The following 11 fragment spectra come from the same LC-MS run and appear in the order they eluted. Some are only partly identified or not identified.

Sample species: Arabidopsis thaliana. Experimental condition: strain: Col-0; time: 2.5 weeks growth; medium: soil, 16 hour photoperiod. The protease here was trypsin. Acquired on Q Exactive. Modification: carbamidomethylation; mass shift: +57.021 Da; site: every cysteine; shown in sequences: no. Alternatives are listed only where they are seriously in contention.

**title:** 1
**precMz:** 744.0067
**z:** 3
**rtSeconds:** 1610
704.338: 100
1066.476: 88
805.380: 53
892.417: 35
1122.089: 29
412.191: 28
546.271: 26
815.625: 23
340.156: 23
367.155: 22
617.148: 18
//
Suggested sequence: [Gln->pyro-Glu]-QSVNPNQSGPTASSSTGTGEGQR
Chance of being right: 90%
Could also be: none
Formula: C87H140N30O39 | Matched intensity: 74% | Measured neutral mass: 2228.998 Da | Order not fixed by the main ion series: Q1-N4, P5-A12, G17-T18, G19-R23
Peaks accounted for:
ion	m/z
b4	412.191
y5	546.271
y7	704.338
y8	805.380
y9	892.417
y11	1066.476

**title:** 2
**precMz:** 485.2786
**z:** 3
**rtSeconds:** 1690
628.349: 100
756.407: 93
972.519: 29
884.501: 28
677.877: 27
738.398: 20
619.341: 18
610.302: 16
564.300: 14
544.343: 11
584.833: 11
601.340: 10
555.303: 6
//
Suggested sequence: VVSGNLKPDFLHK
Chance of being right: 90%
Could also be: none
Formula: C67H108N18O18 | Matched intensity: 82% | Measured neutral mass: 1452.814 Da | Order not fixed by the main ion series: G4-L6, P8-K13
Peaks accounted for:
ion	m/z
y10++	584.833
int(PDFLH)	610.302
y11-H2O++	619.341
y11++	628.349
y12++	677.877
y6-H2O	738.398
y6	756.407
y7	884.501

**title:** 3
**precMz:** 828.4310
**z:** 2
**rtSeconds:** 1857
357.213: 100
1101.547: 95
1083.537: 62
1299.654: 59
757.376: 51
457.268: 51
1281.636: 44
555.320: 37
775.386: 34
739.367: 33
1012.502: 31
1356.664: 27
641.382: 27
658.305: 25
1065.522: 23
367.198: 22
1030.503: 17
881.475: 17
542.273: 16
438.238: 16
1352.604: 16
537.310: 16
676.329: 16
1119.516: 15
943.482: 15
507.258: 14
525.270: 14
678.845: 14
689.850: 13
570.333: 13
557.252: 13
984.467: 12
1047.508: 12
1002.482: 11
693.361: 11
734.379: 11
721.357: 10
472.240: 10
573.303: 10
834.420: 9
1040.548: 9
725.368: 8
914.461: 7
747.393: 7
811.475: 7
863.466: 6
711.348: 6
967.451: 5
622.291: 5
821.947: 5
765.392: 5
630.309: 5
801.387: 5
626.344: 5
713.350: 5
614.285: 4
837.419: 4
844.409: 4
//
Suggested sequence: VPSSTTTTPASAPTPAAV
Chance of being right: 90%
Could also be: none
Formula: C71H118N18O27 | Matched intensity: 58% | Measured neutral mass: 1654.847 Da | Order not fixed by the main ion series: V1-T5, P9-A10, P13-T14, P15-V18
Peaks accounted for:
ion	m/z
y4	357.213
int(APTP)	367.198
int(PTPAA)	438.238
b5	472.240
int(PASAPT)	525.270
y6-H2O	537.310
y6	555.320
y7	626.344
a8	747.393
b8-H2O	757.376
b8	775.386
y10-H2O	863.466
y10	881.475
b10	943.482
b11-H2O	1012.502
b11	1030.503
b12-H2O	1083.537
b12	1101.547
b14-H2O	1281.636
b14	1299.654

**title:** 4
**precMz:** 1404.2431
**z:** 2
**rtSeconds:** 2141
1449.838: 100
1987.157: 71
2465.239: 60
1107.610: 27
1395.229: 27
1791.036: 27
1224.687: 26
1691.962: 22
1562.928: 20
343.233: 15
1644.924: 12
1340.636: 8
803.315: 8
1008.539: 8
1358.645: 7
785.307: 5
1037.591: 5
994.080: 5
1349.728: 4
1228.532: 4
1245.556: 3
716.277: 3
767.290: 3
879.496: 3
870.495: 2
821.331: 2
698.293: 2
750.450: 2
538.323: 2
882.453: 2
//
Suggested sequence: ASSDNGTTSPVVEIPKPASVAVEEVPVK
Chance of being right: 90%
Could also be: none
Formula: C122H203N31O44 | Matched intensity: 86% | Taxon: Arabidopsis thaliana | Measured neutral mass: 2806.472 Da | Order not fixed by the main ion series: A1-T8, P10-V11, P15-K16, P17-V20, A21-V25, P26-K28
Peaks accounted for:
ion	m/z
y3	343.233
int(PVVEI)	538.323
b8-H2O	716.277
b9-H2O	803.315
b9	821.331
y8	870.495
y19++	994.080
y20++	1037.591
y12	1224.687
b13-NH3	1228.532
b13	1245.556
b14-H2O	1340.636
b14	1358.645
prec-H2O++	1395.229
y14	1449.838
y15	1562.928
y16	1691.962
y17	1791.036
y19	1987.157
b25	2465.239

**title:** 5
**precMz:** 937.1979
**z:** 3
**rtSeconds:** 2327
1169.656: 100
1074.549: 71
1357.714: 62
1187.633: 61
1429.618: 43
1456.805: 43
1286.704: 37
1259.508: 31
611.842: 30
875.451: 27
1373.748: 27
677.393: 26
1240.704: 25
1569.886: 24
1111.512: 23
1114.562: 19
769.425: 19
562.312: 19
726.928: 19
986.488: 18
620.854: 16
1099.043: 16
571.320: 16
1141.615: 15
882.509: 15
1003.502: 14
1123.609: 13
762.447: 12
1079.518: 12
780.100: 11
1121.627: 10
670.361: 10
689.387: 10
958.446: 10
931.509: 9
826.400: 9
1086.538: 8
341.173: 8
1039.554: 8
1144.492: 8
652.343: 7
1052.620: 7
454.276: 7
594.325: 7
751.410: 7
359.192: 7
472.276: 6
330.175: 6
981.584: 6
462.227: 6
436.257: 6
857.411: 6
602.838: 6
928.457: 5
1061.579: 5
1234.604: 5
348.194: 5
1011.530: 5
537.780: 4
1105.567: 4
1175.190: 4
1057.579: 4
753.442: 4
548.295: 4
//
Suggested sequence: ATVSLPKGTGQTVIVAVLAQGEKVDEAK
Chance of being right: 90%
Could also be: none
Formula: C123H213N33O41 | Matched intensity: 65% | Measured neutral mass: 2808.572 Da | Order not fixed by the main ion series: A1-S4, P6-T12, G21-E22, K23-V24, D25-K28
Peaks accounted for:
ion	m/z
b4	359.192
y4	462.227
b5	472.276
y10++	537.780
b12-H2O++	562.312
b12++	571.320
y11++	594.325
b13-H2O++	611.842
b13++	620.854
y13-H2O++	670.361
b14++	677.393
y6	689.387
b15++	726.928
b16-H2O++	753.442
b16++	762.447
y8	875.451
prec-NH3+++	931.509
y9-NH3	986.488
y9	1003.502
y10	1074.549
b12-H2O	1123.609
b12	1141.615
y23++	1169.656
y11	1187.633
b13	1240.704
y12	1286.704
y13	1357.714
y14	1456.805
y15	1569.886

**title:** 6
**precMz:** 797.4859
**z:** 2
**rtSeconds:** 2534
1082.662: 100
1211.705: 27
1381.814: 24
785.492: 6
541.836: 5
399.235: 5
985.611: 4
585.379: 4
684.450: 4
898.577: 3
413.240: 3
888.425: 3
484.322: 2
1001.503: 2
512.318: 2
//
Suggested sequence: LVGLEPSLTVSILPR
Chance of being right: 99%
Could also be: none
Formula: C73H128N18O21 | Matched intensity: 92% | Measured neutral mass: 1592.957 Da | Order not fixed by the main ion series: L1-V2, G3-L4, S11-R15
Peaks accounted for:
ion	m/z
b5	512.318
y10++	541.836
y5	585.379
y6	684.450
y7	785.492
y8	898.577
y9	985.611
y10	1082.662
y11	1211.705
y13	1381.814

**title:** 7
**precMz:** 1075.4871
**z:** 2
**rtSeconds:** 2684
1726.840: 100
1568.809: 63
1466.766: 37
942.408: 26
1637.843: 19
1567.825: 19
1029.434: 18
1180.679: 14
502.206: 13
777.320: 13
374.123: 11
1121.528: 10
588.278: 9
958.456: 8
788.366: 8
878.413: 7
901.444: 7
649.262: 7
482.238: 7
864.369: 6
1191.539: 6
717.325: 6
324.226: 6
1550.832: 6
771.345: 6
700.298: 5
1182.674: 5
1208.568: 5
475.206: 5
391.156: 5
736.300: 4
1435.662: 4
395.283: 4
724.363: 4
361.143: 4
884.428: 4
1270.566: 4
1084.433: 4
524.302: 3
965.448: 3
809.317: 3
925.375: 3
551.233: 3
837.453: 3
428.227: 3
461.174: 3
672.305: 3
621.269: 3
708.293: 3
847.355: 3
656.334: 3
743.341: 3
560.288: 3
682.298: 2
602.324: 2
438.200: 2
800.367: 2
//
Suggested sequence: AM[Oxidation]AANLEALGYSPEM[Oxidation]QFQF
Chance of being right: 90%
Could also be: none
Formula: C95H140N22O31S2 | Matched intensity: 29% | Measured neutral mass: 2148.960 Da | Order not fixed by the main ion series: A1-N5, P13-F19
Peaks accounted for:
ion	m/z
int(SPEM[Oxidation])	461.174
b5	475.206
a6	560.288
b6	588.278
int(PEM[Oxidation]QF)	649.262
b7-NH3	700.298
b7	717.325
b8-CH4SO	724.363
b8-NH3	771.345
int(PEM[Oxidation]QFQ)	777.320
b8	788.366
b9-NH3	884.428
b9	901.444
y7-NH3	925.375
y7	942.408
b10	958.456
y8	1029.434
b11	1121.528
b12-NH3	1191.539
b12	1208.568

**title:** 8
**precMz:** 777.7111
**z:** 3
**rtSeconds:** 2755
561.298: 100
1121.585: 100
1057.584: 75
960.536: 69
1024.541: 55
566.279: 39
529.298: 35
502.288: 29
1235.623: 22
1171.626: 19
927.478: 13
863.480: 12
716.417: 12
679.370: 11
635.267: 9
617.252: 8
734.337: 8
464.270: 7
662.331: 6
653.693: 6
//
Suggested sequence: DGVSFEVAQYNPPFTLPFM[Oxidation]R
Chance of being right: 90%
Could also be: none
Formula: C108H155N25O31S | Matched intensity: 94% | Measured neutral mass: 2330.111 Da | Order not fixed by the main ion series: D1-E6, A8-Y10, F14-T15, P17-R20
Peaks accounted for:
ion	m/z
y9-CH4SO++	529.298
y9++	561.298
y4	566.279
b6-H2O	617.252
b6	635.267
y5-NH3	662.331
y5	679.370
y6-CH4SO	716.417
b7	734.337
y7-CH4SO	863.480
y7	927.478
y8-CH4SO	960.536
y8	1024.541
y9-CH4SO	1057.584
y9	1121.585
y10-CH4SO	1171.626
y10	1235.623

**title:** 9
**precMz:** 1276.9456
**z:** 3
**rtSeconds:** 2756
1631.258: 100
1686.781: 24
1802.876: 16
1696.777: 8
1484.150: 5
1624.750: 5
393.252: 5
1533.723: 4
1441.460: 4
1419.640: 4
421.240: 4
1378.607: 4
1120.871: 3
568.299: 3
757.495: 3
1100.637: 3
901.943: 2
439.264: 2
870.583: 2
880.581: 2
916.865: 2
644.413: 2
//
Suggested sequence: EPVIEPVVEDVEDSTDSSVGEEEEEDDLIKEIVR
Chance of being right: 60%
Could also be: other, probability 40%
Measured neutral mass: 3827.815 Da
Peaks accounted for:
ion	m/z
b4	439.264
b5	568.299
y5	644.413
y6	757.495
y7	870.583
y15++	901.943
y9	1100.637
y29++	1631.258
y30-H2O++	1686.781
y15	1802.876

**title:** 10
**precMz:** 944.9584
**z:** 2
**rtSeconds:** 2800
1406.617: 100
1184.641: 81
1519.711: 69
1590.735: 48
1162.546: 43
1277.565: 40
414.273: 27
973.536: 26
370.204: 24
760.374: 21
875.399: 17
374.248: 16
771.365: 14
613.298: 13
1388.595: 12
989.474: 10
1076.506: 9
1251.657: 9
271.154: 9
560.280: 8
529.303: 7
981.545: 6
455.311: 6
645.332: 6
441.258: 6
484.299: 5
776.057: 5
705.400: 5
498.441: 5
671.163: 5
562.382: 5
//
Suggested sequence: GVAAAIEDSSIDFGDFFK
Chance of being right: 90%
Could also be: none
Formula: C86H125N19O29 | Matched intensity: 59% | Measured neutral mass: 1887.902 Da | Order not fixed by the main ion series: G1-A4, S9-I11, G14-K18
Peaks accounted for:
ion	m/z
b5	370.204
y5	613.298
y6	760.374
y7	875.399
y10	1162.546
y11	1277.565
y12-H2O	1388.595
y12	1406.617
y13	1519.711
y14	1590.735

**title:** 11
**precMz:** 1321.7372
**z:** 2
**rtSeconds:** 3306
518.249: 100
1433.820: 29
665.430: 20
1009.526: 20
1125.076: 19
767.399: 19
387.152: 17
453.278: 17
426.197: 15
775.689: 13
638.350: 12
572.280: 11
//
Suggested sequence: ELPEAQVLEPIAGIPLEILVPSSDI
Chance of being right: 60%
Could also be: other, probability 40%
Measured neutral mass: 2641.460 Da
Peaks accounted for:
ion	m/z
int(PSSD)	387.152
int(PEAQ)	426.197
y5	518.249
int(PEAQVL)	638.350
b7	767.399
b9	1009.526